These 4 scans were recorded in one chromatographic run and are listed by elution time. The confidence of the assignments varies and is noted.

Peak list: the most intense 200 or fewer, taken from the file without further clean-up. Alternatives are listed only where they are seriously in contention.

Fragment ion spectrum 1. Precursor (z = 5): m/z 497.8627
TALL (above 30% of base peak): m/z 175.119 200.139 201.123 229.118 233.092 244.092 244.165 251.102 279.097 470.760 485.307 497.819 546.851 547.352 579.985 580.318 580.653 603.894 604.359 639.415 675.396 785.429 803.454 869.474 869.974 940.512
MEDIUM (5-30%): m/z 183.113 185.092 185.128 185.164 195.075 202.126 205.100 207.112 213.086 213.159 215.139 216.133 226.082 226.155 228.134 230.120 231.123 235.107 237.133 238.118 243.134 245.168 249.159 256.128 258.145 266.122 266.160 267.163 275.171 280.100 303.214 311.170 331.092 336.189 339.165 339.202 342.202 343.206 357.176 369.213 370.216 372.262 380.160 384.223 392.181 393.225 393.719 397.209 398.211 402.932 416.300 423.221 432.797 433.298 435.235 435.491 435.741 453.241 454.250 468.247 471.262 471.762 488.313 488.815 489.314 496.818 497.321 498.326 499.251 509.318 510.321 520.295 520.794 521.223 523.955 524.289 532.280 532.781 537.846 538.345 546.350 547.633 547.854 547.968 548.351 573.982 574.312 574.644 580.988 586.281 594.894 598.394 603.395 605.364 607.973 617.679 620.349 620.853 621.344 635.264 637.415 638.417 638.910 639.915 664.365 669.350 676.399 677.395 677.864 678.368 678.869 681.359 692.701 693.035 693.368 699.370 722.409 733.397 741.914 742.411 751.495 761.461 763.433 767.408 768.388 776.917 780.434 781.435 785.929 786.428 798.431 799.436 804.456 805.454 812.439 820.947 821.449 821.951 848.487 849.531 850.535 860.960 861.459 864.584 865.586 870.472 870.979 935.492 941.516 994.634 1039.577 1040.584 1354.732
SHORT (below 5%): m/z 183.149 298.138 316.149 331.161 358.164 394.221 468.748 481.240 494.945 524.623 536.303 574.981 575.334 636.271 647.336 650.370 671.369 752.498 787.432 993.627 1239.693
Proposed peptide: YDLENLPASKDSIVHQAGMLKR, confident
Matched peaks: [(175.119, "y1"), (303.214, "y2"), (416.300, "y3"), (604.359, "y5"), (675.396, "y6"), (803.454, "y7"), (940.512, "y8"), (470.760, "y8++"), (1039.577, "y9"), (520.295, "y9++"), (1239.693, "y11"), (620.349, "y11++"), (1354.732, "y12"), (677.864, "y12++"), (741.914, "y13++"), (494.945, "y13+++"), (785.429, "y14++"), (523.955, "y14+++"), (820.947, "y15++"), (547.633, "y15+++"), (869.474, "y16++"), (579.985, "y16+++"), (617.679, "y17+++"), (279.097, "b2"), (392.181, "b3"), (521.223, "b4"), (635.264, "b5"), (200.139, "y3-NH3++"), (393.719, "y7-NH3++"), (669.350, "y12-NH3++"), (733.397, "y13-NH3++"), (776.917, "y14-NH3++"), (812.439, "y15-NH3++"), (860.960, "y16-NH3++"), (251.102, "a2"), (238.118, "int(PAS-H2O)"), (256.128, "int(PAS)"), (298.138, "int(DSI-H2O)"), (316.149, "int(DSI)"), (331.161, "int(SKD)"), (339.165, "int(LEN-H2O)"), (357.176, "int(LEN)"), (369.213, "int(LPAS)"), (384.223, "int(PASK)"), (499.251, "int(PASKD)"), (586.281, "int(PASKDS)"), (280.100, "b2 M+1"), (370.216, "int(LPAS) M+1"), (394.221, "y7-NH3++ M+1"), (471.262, "y8++ M+1"), (471.762, "y8++ M+2"), (520.794, "y9++ M+1"), (524.289, "y14+++ M+1"), (524.623, "y14+++ M+2"), (547.968, "y15+++ M+1"), (580.318, "y16+++ M+1"), (580.653, "y16+++ M+2"), (580.988, "y16+++ M+3"), (605.364, "y5 M+1"), (620.853, "y11++ M+1"), (636.271, "b5 M+1"), (676.399, "y6 M+1"), (678.368, "y12++ M+1"), (678.869, "y12++ M+2"), (742.411, "y13++ M+1"), (785.929, "y14++ M+1"), (786.428, "y14++ M+2"), (804.456, "y7 M+1"), (805.454, "y7 M+2"), (821.449, "y15++ M+1"), (821.951, "y15++ M+2"), (861.459, "y16-NH3++ M+1"), (869.974, "y16++ M+1"), (870.472, "y16++ M+2"), (870.979, "y16++ M+3"), (941.516, "y8 M+1"), (1040.584, "y9 M+1")]

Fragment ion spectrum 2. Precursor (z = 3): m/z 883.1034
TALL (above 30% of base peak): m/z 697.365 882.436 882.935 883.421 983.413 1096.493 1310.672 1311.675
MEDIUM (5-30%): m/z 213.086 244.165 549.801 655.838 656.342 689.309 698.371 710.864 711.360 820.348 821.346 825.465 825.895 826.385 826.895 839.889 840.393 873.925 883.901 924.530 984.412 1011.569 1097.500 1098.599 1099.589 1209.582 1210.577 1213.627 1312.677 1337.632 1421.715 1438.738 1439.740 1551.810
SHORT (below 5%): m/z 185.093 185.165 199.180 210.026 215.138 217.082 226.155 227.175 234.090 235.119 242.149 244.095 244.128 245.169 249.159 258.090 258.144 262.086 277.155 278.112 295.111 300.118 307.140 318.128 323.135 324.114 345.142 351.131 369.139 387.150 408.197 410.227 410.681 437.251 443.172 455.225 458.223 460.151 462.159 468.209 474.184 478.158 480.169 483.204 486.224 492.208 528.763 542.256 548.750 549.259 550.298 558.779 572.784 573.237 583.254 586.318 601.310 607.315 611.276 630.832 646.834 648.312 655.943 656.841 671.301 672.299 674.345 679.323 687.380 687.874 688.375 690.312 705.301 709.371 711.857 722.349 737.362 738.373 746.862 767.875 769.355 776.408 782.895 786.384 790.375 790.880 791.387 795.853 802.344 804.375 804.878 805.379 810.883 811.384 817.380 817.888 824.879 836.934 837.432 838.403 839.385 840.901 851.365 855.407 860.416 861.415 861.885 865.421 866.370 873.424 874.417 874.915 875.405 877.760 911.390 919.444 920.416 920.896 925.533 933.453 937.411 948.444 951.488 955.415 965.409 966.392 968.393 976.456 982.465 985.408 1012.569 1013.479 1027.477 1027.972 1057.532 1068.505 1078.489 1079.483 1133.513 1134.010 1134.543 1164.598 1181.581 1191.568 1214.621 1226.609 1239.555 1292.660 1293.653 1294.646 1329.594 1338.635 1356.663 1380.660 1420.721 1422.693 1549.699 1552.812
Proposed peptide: KGGETSEMYLIQPDSSVKPYRVY, confident
Matched peaks: [(437.251, "y3"), (697.365, "y5"), (825.465, "y6"), (924.530, "y7"), (1011.569, "y8"), (1098.599, "y9"), (549.801, "y9++"), (1213.627, "y10"), (607.315, "y10++"), (1310.672, "y11"), (655.838, "y11++"), (1438.738, "y12"), (1551.810, "y13"), (776.408, "y13++"), (689.309, "b7"), (820.348, "b8"), (410.681, "b8++"), (983.413, "b9"), (492.208, "b9++"), (1096.493, "b10"), (548.750, "b10++"), (1209.582, "b11"), (1337.632, "b12"), (1549.699, "b14"), (1292.660, "y11-H2O"), (1293.653, "y11-NH3"), (646.834, "y11-H2O++"), (1420.721, "y12-H2O"), (1421.715, "y12-NH3"), (710.864, "y12-H2O++"), (711.360, "y12-NH3++"), (455.225, "b5-H2O"), (542.256, "b6-H2O"), (671.301, "b7-H2O"), (802.344, "b8-H2O"), (965.409, "b9-H2O"), (966.392, "b9-NH3"), (483.204, "b9-H2O++"), (1078.489, "b10-H2O"), (1191.568, "b11-H2O"), (955.415, "a9"), (1068.505, "a10"), (1181.581, "a11"), (185.093, "int(PD-CO)"), (199.180, "int(LI-CO)"), (213.086, "int(PD)"), (217.082, "int(SE)"), (226.155, "int(KP)"), (227.175, "int(LI)"), (242.149, "int(IQ)"), (244.095, "int(GGE)"), (249.159, "int(YL-CO)"), (277.155, "int(YL)"), (295.111, "int(MY)"), (300.118, "int(PDS)"), (318.128, "int(ETS)"), (345.142, "int(GGET)"), (387.150, "int(PDSS)"), (408.197, "int(MYL)"), (550.298, "y9++ M+1"), (656.342, "y11++ M+1"), (656.841, "y11++ M+2"), (690.312, "b7 M+1"), (698.371, "y5 M+1"), (711.857, "y12-NH3++ M+1"), (821.346, "b8 M+1"), (925.533, "y7 M+1"), (984.412, "b9 M+1"), (985.408, "b9 M+2"), (1012.569, "y8 M+1"), (1079.483, "b10-H2O M+1"), (1097.500, "b10 M+1"), (1210.577, "b11 M+1"), (1214.621, "y10 M+1"), (1294.646, "y11-NH3 M+1"), (1311.675, "y11 M+1"), (1312.677, "y11 M+2"), (1338.635, "b12 M+1"), (1439.740, "y12 M+1"), (1552.812, "y13 M+1")]

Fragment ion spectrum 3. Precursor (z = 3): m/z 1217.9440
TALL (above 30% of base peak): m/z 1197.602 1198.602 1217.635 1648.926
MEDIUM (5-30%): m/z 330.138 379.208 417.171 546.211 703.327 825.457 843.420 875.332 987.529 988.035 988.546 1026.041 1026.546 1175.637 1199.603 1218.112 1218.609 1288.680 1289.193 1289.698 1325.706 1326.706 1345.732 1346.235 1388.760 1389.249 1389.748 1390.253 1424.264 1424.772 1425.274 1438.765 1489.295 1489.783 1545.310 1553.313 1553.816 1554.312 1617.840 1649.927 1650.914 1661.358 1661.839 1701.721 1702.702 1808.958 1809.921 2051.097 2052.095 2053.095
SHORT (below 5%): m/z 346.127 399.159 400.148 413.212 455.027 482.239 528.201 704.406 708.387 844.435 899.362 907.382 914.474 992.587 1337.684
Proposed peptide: SGGQSEEEASINLNAINKC[+57.0215]PLLKPWALTFSYGR picked at isotope +1, leaning; SGGQSEEEASINLN[+0.9840]AINKC[+57.0215]PLLKPWALTFSYGR, doubtful
Matched peaks, assuming the first: [(482.239, "y4"), (843.420, "y7"), (914.474, "y8"), (1197.602, "y10"), (1325.706, "y11"), (1438.765, "y12"), (1648.926, "y14"), (1808.958, "y15"), (2051.097, "y17"), (1026.041, "y17++"), (1288.680, "y22++"), (1388.760, "y24++"), (1424.264, "y25++"), (1553.313, "y27++"), (1617.840, "y28++"), (1661.358, "y29++"), (330.138, "b4"), (417.171, "b5"), (546.211, "b6"), (875.332, "b9"), (413.212, "y7-H2O++"), (399.159, "b5-H2O"), (400.148, "b5-NH3"), (528.201, "b6-H2O"), (346.127, "int(SEE)"), (1026.546, "y17++ M+1"), (1198.602, "y10 M+1"), (1199.603, "y10 M+2"), (1289.193, "y22++ M+1"), (1289.698, "y22++ M+2"), (1326.706, "y11 M+1"), (1424.772, "y25++ M+1"), (1425.274, "y25++ M+2"), (1553.816, "y27++ M+1"), (1554.312, "y27++ M+2"), (1649.927, "y14 M+1"), (2052.095, "y17 M+1"), (2053.095, "y17 M+2")]

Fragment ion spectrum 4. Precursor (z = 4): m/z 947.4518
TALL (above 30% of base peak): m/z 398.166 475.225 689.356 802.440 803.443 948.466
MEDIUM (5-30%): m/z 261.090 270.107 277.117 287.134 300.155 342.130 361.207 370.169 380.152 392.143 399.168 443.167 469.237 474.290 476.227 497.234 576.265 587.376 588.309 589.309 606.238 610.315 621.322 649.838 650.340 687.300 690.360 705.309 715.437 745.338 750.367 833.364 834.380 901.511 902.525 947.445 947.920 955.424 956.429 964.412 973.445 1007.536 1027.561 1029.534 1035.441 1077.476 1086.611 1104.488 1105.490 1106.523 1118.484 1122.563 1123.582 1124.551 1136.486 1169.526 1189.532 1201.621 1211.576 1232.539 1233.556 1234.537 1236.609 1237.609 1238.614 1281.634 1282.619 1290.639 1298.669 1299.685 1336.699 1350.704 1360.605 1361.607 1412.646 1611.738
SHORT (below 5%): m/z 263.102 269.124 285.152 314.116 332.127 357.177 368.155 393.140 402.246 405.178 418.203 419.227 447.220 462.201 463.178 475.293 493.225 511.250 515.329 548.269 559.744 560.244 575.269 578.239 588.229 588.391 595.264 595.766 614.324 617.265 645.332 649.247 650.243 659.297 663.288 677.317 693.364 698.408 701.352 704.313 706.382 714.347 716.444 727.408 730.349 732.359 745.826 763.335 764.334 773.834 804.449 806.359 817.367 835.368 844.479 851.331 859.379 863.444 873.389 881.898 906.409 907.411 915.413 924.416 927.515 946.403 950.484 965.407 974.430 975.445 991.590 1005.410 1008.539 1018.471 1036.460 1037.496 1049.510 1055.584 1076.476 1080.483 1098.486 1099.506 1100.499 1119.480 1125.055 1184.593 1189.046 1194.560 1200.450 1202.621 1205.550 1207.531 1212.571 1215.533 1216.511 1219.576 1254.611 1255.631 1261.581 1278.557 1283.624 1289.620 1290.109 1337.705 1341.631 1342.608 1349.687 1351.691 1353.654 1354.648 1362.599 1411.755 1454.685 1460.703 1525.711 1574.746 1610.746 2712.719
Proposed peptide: ALDFEQEMATAASSSSLEKSYELPDGQVITIGNER, confident
Matched peaks: [(418.203, "y3"), (475.225, "y4"), (588.309, "y5"), (689.356, "y6"), (802.440, "y7"), (901.511, "y8"), (1201.621, "y11"), (1298.669, "y12"), (649.838, "y12++"), (1411.755, "y13"), (706.382, "y13++"), (1290.639, "y24++"), (300.155, "b3"), (447.220, "b4"), (576.265, "b5"), (833.364, "b7"), (964.412, "b8"), (1035.441, "b9"), (1136.486, "b10"), (1207.531, "b11"), (1278.557, "b12"), (287.134, "y2-NH3"), (1184.593, "y11-NH3"), (1281.634, "y12-NH3"), (687.300, "b6-NH3"), (1118.484, "b10-H2O"), (1342.608, "b25-NH3++"), (419.227, "a4"), (548.269, "a5"), (261.090, "int(EM)"), (263.102, "int(DF)"), (270.107, "int(PDG)"), (277.117, "int(FE)"), (314.116, "int(EMA-H2O)"), (332.127, "int(EMA)"), (392.143, "int(DFE)"), (398.166, "int(PDGQ)"), (405.178, "int(FEQ)"), (493.225, "int(SYEL)"), (497.234, "int(PDGQV)"), (610.315, "int(PDGQVI)"), (399.168, "int(PDGQ) M+1"), (476.227, "y4 M+1"), (589.309, "y5 M+1"), (650.340, "y12++ M+1"), (690.360, "y6 M+1"), (803.443, "y7 M+1"), (804.449, "y7 M+2"), (965.407, "b8 M+1"), (1119.480, "b10-H2O M+1"), (1202.621, "y11 M+1")]

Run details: The sample was prepared from Homo sapiens. Conditions of this sample: clinical group: rheumatoid arthritis; material: CD8+ T cells; method: LC-MS/MS Q Exactive. Fragmentation technique: HCD.